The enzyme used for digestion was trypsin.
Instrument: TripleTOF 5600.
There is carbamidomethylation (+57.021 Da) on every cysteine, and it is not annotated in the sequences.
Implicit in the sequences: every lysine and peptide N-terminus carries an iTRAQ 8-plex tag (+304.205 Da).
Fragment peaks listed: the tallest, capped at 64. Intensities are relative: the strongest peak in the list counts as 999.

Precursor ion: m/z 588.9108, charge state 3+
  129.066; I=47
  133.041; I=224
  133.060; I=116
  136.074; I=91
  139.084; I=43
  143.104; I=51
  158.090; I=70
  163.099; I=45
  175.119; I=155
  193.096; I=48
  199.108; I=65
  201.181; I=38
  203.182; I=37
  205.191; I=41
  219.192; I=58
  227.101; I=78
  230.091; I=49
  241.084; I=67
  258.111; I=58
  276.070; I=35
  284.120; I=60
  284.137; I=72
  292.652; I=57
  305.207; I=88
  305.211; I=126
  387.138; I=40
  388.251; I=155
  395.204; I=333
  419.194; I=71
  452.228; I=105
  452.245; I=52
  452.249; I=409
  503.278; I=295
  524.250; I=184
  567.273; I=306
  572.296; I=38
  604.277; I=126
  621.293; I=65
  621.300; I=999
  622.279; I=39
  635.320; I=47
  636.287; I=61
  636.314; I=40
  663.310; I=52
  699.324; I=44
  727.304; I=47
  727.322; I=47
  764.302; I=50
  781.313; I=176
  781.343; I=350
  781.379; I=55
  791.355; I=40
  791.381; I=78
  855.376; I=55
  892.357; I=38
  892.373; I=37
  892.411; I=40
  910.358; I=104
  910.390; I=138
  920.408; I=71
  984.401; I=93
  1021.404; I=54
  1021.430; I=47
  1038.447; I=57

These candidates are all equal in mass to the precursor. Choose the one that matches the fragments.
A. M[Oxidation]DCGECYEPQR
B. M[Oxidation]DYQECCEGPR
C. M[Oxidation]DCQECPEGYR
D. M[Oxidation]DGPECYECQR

Option: C; peptide: M[Oxidation]DCQECPEGYR. b and y ions with a match: 5 for A, 3 for B, 12 for C and 3 for D.

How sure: very strong
Ions assigned: 136.074 imm(Y); 158.090 y1-NH3; 175.119 y1; 199.108 int PE-CO; 227.101 int PE; 258.111 int QE; 305.211 whole tag; 395.204 y3; 452.249 b1; 503.278 b2-CH4SO; 524.250 y4; 567.273 b2; 604.277 y5-NH3; 621.300 y5; 663.310 b3-CH4SO; 699.324 a3; 727.304 b3; 764.302 y6-NH3; 781.343 y6; 855.376 b4; 892.357 y7-H2O; 910.358 y7; 920.408 b5-CH4SO; 984.401 b5; 1021.404 y8-NH3; 1038.447 y8